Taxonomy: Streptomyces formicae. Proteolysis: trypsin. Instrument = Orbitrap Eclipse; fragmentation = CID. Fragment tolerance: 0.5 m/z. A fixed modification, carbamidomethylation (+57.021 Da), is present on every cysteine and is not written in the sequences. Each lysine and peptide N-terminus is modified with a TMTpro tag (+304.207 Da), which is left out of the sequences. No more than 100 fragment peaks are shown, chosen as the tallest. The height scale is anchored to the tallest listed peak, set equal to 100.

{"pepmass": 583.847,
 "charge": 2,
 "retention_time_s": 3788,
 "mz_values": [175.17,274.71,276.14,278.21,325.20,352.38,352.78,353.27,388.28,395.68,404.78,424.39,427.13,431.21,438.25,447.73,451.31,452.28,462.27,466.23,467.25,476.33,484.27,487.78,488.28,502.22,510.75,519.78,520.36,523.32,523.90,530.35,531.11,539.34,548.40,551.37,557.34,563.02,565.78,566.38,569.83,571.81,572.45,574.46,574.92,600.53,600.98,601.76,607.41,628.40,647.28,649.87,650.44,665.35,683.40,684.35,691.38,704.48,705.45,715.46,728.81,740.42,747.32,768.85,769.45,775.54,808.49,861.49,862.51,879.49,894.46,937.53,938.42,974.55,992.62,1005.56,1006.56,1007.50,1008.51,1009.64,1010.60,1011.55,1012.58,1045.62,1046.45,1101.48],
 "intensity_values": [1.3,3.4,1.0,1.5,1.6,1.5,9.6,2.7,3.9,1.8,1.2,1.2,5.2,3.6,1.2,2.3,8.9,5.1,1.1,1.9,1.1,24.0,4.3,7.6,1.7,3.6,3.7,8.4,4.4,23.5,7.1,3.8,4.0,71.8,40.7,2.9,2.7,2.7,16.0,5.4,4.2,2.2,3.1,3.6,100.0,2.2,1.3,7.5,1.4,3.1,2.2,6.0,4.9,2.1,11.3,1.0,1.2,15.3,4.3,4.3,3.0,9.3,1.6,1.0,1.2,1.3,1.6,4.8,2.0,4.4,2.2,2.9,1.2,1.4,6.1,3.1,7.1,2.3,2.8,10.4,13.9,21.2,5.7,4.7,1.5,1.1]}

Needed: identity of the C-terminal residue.
R = arginine.

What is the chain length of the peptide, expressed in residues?
The peptide has 8 residues.

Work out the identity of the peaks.
y6 628.40 | y7 715.46 | b2 539.34 | b6 879.49 | b7 992.62 | b6-H2O 861.49 | precursor-H2O++ 574.92 | b6-H2O iso1 862.51

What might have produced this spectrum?
FSPATAIR (98%)

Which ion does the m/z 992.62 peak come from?
What appears at m/z 992.62 is b7, namely the first 7 residues (FSPATAI), charge 1+.

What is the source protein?
Gluconate dehydratase (KY5_6807c, A0A291QK64), residues 195 to 202.

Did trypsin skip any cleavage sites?
None were missed.

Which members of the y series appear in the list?
y6 and y7.